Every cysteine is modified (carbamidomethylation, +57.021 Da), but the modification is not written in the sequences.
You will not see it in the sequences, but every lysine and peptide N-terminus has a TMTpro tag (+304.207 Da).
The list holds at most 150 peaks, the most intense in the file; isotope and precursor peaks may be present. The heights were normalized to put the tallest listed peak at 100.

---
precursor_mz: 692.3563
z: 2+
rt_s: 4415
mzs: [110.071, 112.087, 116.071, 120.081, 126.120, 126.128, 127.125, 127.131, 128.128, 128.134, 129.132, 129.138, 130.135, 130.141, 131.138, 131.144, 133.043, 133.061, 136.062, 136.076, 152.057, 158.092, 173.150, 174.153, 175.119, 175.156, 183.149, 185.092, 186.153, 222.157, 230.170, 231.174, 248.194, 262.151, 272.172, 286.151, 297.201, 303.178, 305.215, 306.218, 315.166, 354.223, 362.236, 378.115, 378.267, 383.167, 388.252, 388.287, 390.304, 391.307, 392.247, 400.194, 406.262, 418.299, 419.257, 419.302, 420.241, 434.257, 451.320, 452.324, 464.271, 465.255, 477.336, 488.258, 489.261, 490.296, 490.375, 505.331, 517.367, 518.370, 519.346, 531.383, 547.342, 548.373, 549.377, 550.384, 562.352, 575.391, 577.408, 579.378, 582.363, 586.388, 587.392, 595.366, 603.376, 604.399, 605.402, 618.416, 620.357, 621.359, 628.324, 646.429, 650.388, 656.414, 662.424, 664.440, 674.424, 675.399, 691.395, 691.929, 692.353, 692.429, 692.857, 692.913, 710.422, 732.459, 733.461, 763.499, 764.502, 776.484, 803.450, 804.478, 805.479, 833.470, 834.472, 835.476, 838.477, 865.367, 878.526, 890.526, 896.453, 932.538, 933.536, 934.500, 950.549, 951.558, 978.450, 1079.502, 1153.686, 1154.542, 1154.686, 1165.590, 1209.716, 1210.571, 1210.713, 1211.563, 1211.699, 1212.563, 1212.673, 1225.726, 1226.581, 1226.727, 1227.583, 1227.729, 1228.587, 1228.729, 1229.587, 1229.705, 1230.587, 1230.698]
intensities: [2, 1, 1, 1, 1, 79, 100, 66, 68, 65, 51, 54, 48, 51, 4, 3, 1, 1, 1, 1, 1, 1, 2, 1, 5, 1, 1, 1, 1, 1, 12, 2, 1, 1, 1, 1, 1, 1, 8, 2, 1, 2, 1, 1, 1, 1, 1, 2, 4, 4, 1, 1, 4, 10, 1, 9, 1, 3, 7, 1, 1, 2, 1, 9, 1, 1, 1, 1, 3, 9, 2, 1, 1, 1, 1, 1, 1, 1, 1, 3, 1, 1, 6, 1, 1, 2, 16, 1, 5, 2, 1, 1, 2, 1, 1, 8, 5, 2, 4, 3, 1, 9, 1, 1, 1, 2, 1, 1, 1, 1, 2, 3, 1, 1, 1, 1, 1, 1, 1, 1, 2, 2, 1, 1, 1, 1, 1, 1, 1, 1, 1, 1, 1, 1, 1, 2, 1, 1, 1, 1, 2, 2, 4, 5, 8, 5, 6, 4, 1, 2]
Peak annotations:
  175.119 y1
  303.178 y2
  488.258 y4
  865.367 y7
  978.450 y8
  406.262 b1
  519.346 b2
  650.388 b3
  896.453 b5
  158.092 y1-NH3
  286.151 y2-NH3
  400.194 y3-NH3
  378.267 a1
  692.353 precursor++
  112.087 Imm-R-NH3
  305.215 intact tag
  126.120 tag reporter
  126.128 tag reporter
  127.125 tag reporter
  127.131 tag reporter
  128.128 tag reporter
  128.134 tag reporter
  129.132 tag reporter
  129.138 tag reporter
  130.135 tag reporter
  130.141 tag reporter
  131.138 tag reporter
  131.144 tag reporter
  306.218 intact tag 13C
  489.261 y4 13C
  692.857 precursor++ 13C
Rank 1: TLMMDANQR
Reliability: 90%
Modifications: only the fixed ones; Elemental formula: C50[13C]7H99N15[15N]2O18S2; Bond coverage: 6 of 8; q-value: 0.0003; Protein match: Mitochondrial enolase superfamily member 1 (ENOSF1, Q7L5Y1); Residues: 246-254; Precursor neutral mass: 1382.698 Da

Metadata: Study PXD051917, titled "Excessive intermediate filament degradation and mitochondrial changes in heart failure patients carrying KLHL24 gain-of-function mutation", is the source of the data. The sample comes from Homo sapiens. The study asks how a gain-of-function mutation in the ubiquitin ligase adaptor KLHL24 causes heart failure. It compares patient-derived induced pluripotent stem cell cardiomyocytes carrying the mutation with gene-repaired isogenic controls by TMT proteomics, and patient left ventricle tissue with control tissue by label-free proteomics. Peptides were generated by digestion with trypsin. Fragmentation by HCD; spectra measured on Orbitrap Exploris 480.